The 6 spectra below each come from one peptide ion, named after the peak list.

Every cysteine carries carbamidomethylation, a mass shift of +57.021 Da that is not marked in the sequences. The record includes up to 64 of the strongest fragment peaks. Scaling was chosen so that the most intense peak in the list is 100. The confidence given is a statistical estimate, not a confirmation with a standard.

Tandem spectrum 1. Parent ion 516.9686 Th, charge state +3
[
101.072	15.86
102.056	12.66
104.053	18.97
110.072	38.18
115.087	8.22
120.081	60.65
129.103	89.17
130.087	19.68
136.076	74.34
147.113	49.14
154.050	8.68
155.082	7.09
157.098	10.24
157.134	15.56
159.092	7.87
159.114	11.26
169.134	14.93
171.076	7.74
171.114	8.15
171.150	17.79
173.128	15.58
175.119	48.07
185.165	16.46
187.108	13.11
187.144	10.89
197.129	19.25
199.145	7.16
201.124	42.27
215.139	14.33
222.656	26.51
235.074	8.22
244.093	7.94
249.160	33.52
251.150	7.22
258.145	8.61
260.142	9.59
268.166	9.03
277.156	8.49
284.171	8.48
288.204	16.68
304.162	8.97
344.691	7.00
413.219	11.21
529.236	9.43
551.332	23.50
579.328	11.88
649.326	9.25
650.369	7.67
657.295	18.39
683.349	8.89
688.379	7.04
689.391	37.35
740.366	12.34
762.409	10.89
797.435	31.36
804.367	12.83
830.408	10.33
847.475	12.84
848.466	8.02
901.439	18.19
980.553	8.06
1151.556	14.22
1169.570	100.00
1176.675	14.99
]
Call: MKIPVASASIGPLHK
Probability correct: 90%
Alternatives: none
Peak labels: 104.053 = imm(M) | 110.072 = imm(H) | 129.103 = y1-18 | 130.087 = y1-17 | 147.113 = y1 | 260.142 = b2 | 284.171 = y2 | 551.332 = y5 | 980.553 = y10 | 1176.675 = y12

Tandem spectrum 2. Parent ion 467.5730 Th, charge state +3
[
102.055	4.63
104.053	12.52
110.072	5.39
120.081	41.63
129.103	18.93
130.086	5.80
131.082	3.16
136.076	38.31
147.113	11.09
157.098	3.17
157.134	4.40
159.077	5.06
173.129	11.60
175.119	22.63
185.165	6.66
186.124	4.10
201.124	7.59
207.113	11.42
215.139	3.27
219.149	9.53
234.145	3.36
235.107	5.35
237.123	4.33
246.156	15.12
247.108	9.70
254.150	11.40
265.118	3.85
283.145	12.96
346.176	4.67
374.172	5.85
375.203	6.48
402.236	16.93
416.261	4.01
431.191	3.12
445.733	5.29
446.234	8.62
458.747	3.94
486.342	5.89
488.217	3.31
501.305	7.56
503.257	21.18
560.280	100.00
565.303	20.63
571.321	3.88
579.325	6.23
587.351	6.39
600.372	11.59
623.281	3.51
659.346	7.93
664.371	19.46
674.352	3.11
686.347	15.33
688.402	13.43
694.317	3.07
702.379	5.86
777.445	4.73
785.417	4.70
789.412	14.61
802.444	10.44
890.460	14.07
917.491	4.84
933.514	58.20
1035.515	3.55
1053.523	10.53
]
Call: LSFYTSDGKPASK
Probability correct: 99%
Alternatives: none
Peak labels: 120.081 = imm(F) | 129.103 = y1-18 | 130.086 = y1-17 | 136.076 = imm(Y) | 147.113 = y1 | 173.129 = a2 | 201.124 = b2 | 234.145 = y2 | 402.236 = y4 | 445.733 = y9^2 | 587.351 = y6 | 702.379 = y7 | 789.412 = y8 | 890.460 = y9 | 1035.515 = y10-18 | 1053.523 = y10

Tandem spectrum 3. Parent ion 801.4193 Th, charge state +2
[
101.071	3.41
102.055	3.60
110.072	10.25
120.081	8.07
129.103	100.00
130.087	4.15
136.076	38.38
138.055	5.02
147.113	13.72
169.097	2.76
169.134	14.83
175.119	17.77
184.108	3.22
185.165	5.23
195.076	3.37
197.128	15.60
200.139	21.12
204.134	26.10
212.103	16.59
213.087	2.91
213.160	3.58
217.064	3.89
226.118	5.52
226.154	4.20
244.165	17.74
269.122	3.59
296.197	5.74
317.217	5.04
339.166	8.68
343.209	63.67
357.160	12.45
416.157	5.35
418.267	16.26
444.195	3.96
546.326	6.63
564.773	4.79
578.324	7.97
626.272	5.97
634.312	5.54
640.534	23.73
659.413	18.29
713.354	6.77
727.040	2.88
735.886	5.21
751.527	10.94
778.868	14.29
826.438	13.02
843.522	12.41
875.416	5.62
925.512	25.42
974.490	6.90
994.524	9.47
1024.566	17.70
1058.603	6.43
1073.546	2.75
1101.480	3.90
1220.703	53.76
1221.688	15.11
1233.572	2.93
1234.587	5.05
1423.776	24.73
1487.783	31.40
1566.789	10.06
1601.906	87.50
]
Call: NPGM[Oxidation]QNTAILQTLGK
Probability correct: 99%
Alternatives: none
Peak labels: 101.071 = imm(Q) | 129.103 = y1-18 | 130.087 = y1-17 | 147.113 = y1 | 184.108 = a2 | 195.076 = b2-17 | 204.134 = y2 | 212.103 = b2 | 269.122 = b3 | 317.217 = y3 | 416.157 = b4 | 418.267 = y4 | 546.326 = y5 | 659.413 = y6 | 735.886 = y14-17^2 | 843.522 = y8 | 1058.603 = y10 | 1487.783 = y14

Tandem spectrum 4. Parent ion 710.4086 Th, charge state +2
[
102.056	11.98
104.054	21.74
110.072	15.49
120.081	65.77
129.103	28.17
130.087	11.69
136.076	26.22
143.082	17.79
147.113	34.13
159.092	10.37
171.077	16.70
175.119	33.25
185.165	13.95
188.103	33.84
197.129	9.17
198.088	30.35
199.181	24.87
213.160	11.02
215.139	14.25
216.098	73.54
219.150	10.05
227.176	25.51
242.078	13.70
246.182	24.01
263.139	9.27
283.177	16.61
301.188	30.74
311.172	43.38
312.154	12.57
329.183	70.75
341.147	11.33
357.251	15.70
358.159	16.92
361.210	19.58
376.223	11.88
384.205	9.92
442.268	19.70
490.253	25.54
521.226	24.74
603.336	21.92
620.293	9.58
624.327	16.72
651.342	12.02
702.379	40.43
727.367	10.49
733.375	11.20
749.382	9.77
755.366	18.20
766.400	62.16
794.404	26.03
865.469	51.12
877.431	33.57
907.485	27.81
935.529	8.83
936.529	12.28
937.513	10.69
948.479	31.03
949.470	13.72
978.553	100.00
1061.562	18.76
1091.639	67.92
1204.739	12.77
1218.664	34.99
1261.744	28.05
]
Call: NTLILVYLEDVK
Probability correct: 99%
Alternatives: none
Peak labels: 102.056 = imm(E) | 129.103 = y1-18 | 130.087 = y1-17 | 136.076 = imm(Y) | 147.113 = y1 | 185.165 = internal-LV-28 | 188.103 = a2 | 197.129 = internal-TL-18 | 198.088 = b2-18 | 199.181 = internal-LI-28 | 213.160 = internal-LV | 215.139 = internal-TL | 216.098 = b2 | 227.176 = internal-LI | 246.182 = y2 | 263.139 = internal-VY | 301.188 = a3 | 311.172 = b3-18 | 312.154 = b3-17 | 329.183 = b3 | 358.159 = internal-LED | 361.210 = y3 | 376.223 = internal-LVY | 442.268 = b4 | 490.253 = y4 | 521.226 = internal-YLED | 603.336 = y5 | 766.400 = y6 | 865.469 = y7 | 978.553 = y8 | 1091.639 = y9

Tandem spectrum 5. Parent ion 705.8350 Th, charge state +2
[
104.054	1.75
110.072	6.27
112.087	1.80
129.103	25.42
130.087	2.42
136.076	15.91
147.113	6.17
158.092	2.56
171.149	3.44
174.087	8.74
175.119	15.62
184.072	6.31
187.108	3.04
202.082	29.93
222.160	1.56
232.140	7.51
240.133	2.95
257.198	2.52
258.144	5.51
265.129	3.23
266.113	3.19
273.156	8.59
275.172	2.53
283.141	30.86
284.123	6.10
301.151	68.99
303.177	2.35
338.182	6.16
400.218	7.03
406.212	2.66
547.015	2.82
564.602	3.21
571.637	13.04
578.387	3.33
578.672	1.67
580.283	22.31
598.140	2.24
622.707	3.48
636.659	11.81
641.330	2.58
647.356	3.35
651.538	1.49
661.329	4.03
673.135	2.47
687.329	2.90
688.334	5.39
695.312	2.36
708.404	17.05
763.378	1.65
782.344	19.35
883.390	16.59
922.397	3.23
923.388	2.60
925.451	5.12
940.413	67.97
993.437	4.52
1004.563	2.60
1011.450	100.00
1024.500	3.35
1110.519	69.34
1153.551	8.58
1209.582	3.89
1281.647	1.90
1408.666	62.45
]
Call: NSVVAGTSDYNQR
Probability correct: 99%
Alternatives: none
Peak labels: 112.087 = imm(R-17) | 136.076 = imm(Y) | 158.092 = y1-17 | 174.087 = a2 | 175.119 = y1 | 184.072 = b2-18 | 187.108 = internal-SV | 202.082 = b2 | 273.156 = a3 | 283.141 = b3-18 | 284.123 = b3-17 | 301.151 = b3 | 303.177 = y2 | 400.218 = b4 | 580.283 = y4 | 695.312 = y5 | 782.344 = y6 | 883.390 = y7 | 922.397 = y8-18 | 923.388 = y8-17 | 940.413 = y8 | 993.437 = y9-18 | 1011.450 = y9 | 1110.519 = y10 | 1209.582 = y11

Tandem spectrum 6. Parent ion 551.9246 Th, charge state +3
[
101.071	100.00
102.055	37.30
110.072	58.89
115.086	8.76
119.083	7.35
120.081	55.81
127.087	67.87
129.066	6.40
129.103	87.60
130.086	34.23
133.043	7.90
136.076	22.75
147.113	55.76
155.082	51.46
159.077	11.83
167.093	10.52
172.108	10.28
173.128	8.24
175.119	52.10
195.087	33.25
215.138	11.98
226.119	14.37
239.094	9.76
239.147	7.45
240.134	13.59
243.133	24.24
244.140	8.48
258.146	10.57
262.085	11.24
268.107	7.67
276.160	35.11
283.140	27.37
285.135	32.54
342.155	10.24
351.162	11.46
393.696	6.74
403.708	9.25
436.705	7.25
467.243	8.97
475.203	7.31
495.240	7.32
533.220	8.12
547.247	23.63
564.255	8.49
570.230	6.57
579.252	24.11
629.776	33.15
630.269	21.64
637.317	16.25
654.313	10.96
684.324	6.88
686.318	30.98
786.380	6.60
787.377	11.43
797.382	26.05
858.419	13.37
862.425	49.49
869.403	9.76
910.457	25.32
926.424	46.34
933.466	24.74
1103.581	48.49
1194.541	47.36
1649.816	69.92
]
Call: GPQLTCAGPAHM[Oxidation]QNR
Probability correct: 99%
Alternatives: none
Peak labels: 101.071 = imm(Q) | 110.072 = imm(H) | 127.087 = a2 | 133.043 = imm(C(cam)) | 155.082 = b2 | 175.119 = y1 | 226.119 = internal-AGP | 283.140 = b3 | 351.162 = y5^2 | 564.255 = y4 | 579.252 = y10^2 | 629.776 = y11^2 | 637.317 = y5-64 | 686.318 = y12^2 | 862.425 = y8-64 | 869.403 = y7 | 926.424 = y8 | 933.466 = y9-64 | 1194.541 = y11-64

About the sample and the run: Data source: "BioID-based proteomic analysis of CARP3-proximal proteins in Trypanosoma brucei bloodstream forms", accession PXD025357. The material is from Trypanosoma brucei. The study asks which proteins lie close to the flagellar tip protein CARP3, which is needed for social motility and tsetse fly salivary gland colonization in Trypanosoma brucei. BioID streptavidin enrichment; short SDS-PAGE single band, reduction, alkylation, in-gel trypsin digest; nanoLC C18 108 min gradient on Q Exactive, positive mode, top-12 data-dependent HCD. The sample was digested using trypsin. The mass spectrometer used for acquisition was Q Exactive. Fragment peaks have been charge-reduced to 1+ wherever their charge could be determined.